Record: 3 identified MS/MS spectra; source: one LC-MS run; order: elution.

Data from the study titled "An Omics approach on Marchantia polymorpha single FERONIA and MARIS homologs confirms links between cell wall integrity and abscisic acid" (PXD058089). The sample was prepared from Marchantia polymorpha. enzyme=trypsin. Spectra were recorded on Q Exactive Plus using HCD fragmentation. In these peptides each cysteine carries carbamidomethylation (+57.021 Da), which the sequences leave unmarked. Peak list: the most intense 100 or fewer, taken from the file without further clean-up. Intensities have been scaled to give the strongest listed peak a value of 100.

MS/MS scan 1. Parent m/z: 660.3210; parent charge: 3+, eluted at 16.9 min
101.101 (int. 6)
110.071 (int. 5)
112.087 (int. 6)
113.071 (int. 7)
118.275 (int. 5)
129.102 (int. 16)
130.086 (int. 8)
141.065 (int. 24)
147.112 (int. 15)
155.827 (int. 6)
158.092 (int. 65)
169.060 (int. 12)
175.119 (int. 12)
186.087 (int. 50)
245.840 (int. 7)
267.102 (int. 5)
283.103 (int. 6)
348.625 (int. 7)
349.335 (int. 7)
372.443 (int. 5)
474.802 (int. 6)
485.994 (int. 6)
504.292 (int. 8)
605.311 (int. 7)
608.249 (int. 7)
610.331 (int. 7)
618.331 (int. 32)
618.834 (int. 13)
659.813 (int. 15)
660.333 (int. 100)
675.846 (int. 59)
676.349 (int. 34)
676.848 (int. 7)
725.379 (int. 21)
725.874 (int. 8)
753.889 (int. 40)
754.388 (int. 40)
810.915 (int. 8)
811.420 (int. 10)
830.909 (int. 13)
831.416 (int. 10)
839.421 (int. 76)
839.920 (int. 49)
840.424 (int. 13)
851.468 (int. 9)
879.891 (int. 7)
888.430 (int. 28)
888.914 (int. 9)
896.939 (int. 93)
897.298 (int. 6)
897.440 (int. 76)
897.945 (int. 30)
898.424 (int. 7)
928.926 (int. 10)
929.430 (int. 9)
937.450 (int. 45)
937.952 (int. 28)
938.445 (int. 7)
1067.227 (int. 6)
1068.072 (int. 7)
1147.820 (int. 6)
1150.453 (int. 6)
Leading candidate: NADGNGVDNNRPPEQKPR as its M+1 isotope (0.99)
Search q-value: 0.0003 | Protein match: CTLH domain-containing protein (AXG93_392s1340, A0A176WRY7) | Residues the ladder does not order: N1-A2, P12-P17
Fragment matches: [(175.119, "y1"), (851.468, "y7"), (504.292, "y8(2+)"), (618.331, "y10(2+)"), (675.846, "y11(2+)"), (725.379, "y12(2+)"), (753.889, "y13(2+)"), (810.915, "y14(2+)"), (839.421, "y15(2+)"), (896.939, "y16(2+)"), (186.087, "b2"), (830.909, "y15-NH3(2+)"), (888.430, "y16-NH3(2+)"), (169.060, "b2-NH3"), (283.103, "b3-H2O"), (158.092, "a2"), (112.087, "imm R-NH3"), (618.834, "y10(2+) iso1"), (676.349, "y11(2+) iso1"), (676.848, "y11(2+) iso2"), (725.874, "y12(2+) iso1"), (754.388, "y13(2+) iso1"), (811.420, "y14(2+) iso1"), (831.416, "y15-NH3(2+) iso1"), (839.920, "y15(2+) iso1"), (840.424, "y15(2+) iso2"), (897.440, "y16(2+) iso1"), (897.945, "y16(2+) iso2")]

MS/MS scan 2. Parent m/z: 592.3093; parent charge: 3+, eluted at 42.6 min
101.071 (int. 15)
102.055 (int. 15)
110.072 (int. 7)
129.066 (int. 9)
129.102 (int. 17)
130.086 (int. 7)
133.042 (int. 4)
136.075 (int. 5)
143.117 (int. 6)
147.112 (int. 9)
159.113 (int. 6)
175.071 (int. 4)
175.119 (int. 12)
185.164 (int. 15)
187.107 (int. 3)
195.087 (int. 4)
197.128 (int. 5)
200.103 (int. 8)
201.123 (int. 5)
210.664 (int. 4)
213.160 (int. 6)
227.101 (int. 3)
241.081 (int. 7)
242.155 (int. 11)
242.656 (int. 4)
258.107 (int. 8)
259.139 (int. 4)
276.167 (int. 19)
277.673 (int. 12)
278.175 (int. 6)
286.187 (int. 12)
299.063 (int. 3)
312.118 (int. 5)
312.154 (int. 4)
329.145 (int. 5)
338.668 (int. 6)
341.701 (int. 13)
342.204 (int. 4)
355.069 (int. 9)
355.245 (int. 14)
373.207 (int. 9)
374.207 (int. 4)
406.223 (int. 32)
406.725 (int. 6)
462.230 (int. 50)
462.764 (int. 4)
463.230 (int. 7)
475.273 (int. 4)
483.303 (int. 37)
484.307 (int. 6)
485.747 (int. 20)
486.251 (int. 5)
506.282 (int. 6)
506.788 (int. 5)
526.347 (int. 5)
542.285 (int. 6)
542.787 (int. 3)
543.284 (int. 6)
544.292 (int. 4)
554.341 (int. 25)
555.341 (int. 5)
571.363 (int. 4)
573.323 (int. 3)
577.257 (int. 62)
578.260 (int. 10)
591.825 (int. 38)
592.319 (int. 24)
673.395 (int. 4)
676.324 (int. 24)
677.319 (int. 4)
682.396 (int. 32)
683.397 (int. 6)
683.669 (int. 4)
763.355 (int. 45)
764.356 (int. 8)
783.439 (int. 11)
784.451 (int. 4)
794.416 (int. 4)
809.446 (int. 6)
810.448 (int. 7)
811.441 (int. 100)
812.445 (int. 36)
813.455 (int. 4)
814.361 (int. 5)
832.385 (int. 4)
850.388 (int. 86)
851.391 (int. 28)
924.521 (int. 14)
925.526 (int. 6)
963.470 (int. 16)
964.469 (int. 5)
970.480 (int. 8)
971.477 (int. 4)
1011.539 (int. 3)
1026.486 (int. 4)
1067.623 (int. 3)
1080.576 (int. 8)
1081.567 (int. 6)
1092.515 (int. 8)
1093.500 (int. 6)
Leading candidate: RVVQAQEISSVDGETR as its M+1 isotope (0.99)
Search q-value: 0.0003 | Protein match: FHA domain-containing protein (AXG93_1630s1240, A0A176VQN9) | Residues the ladder does not order: R1-V3, G13-E14
Fragment matches: [(175.119, "y1"), (276.167, "y2"), (462.230, "y4"), (577.257, "y5"), (676.324, "y6"), (338.668, "y6(2+)"), (763.355, "y7"), (850.388, "y8"), (963.470, "y9"), (1092.515, "y10"), (355.245, "b3"), (483.303, "b4"), (242.155, "b4(2+)"), (554.341, "b5"), (277.673, "b5(2+)"), (682.396, "b6"), (341.701, "b6(2+)"), (811.441, "b7"), (406.223, "b7(2+)"), (924.521, "b8"), (462.764, "b8(2+)"), (506.282, "b9(2+)"), (259.139, "y2-NH3"), (832.385, "y8-H2O"), (794.416, "b7-NH3"), (1080.576, "b10-H2O"), (526.347, "a5"), (159.113, "int SV-CO"), (175.071, "int SS"), (187.107, "int SV"), (200.103, "int QA"), (201.123, "int IS"), (258.107, "int QE"), (329.145, "int AQE"), (101.071, "imm Q"), (102.055, "imm E"), (242.656, "b4(2+) iso1"), (278.175, "b5(2+) iso1"), (342.204, "b6(2+) iso1"), (406.725, "b7(2+) iso1"), (463.230, "y4 iso1"), (484.307, "b4 iso1"), (506.788, "b9(2+) iso1"), (555.341, "b5 iso1"), (578.260, "y5 iso1"), (683.397, "b6 iso1"), (764.356, "y7 iso1"), (812.445, "b7 iso1"), (813.455, "b7 iso2"), (851.391, "y8 iso1"), (925.526, "b8 iso1"), (964.469, "y9 iso1")]

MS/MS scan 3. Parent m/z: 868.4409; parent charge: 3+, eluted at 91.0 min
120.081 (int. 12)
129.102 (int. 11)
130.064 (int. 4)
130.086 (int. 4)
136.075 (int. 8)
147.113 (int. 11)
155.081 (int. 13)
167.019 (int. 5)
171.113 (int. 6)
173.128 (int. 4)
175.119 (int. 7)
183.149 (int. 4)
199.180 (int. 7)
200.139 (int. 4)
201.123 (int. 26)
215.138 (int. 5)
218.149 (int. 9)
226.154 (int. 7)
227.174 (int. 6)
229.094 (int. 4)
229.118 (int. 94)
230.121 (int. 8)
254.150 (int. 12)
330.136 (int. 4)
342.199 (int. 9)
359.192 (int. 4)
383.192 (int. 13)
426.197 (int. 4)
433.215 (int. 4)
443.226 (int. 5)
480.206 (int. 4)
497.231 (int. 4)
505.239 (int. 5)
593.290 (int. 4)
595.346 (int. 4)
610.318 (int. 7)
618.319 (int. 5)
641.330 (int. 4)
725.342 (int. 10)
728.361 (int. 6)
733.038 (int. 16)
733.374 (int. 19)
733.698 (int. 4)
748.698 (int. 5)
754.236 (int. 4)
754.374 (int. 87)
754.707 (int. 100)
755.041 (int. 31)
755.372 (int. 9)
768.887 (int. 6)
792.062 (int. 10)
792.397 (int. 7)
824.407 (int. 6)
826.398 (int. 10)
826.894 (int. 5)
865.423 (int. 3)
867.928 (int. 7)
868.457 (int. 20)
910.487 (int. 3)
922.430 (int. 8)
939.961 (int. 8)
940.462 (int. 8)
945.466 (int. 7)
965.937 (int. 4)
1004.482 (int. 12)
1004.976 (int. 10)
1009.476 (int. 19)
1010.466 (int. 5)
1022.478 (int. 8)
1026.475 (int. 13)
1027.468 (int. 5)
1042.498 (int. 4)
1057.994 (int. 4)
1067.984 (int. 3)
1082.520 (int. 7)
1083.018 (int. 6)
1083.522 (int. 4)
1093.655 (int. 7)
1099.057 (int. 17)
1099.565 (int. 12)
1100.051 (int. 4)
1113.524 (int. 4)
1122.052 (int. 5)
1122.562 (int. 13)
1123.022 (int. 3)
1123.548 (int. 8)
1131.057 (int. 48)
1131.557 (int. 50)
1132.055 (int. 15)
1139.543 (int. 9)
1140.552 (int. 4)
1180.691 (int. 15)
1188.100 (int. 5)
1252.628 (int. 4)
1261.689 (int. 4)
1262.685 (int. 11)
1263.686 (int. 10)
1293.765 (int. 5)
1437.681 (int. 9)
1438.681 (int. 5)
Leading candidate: VEIPGVENIDVSDIISGHSM[Oxidation]YLAK as its M+1 isotope (0.99)
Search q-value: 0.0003 | Residues the ladder does not order: V1-E2, G5-V6, N8-I9, M20-L22
Fragment matches: [(147.113, "y1"), (218.149, "y2"), (641.330, "y5"), (728.361, "y6"), (865.423, "y7"), (433.215, "y7(2+)"), (922.430, "y8"), (1009.476, "y9"), (505.239, "y9(2+)"), (1122.562, "y10"), (618.319, "y11(2+)"), (1437.681, "y13"), (768.887, "y14(2+)"), (826.398, "y15(2+)"), (939.961, "y17(2+)"), (1004.482, "y18(2+)"), (1082.520, "y20(2+)"), (1131.057, "y21(2+)"), (754.374, "y21(3+)"), (792.062, "y22(3+)"), (229.118, "b2"), (342.199, "b3"), (595.346, "b6"), (1252.628, "b12"), (129.102, "y1-H2O"), (130.086, "y1-NH3"), (200.139, "y2-H2O"), (1099.057, "y21-CH4SO(2+)"), (1122.052, "y21-H2O(2+)"), (201.123, "a2"), (155.081, "int PG"), (199.180, "int II-CO"), (227.174, "int II"), (254.150, "int PGV"), (383.192, "int PGVE"), (497.231, "int PGVEN"), (610.318, "int PGVENI"), (136.075, "imm Y"), (230.121, "b2 iso1"), (754.707, "y21(3+) iso1"), (755.041, "y21(3+) iso2"), (755.372, "y21(3+) iso3"), (792.397, "y22(3+) iso1"), (826.894, "y15(2+) iso1"), (940.462, "y17(2+) iso1"), (1004.976, "y18(2+) iso1"), (1083.018, "y20(2+) iso1"), (1083.522, "y20(2+) iso2"), (1099.565, "y21-CH4SO(2+) iso1"), (1131.557, "y21(2+) iso1"), (1132.055, "y21(2+) iso2"), (1438.681, "y13 iso1")]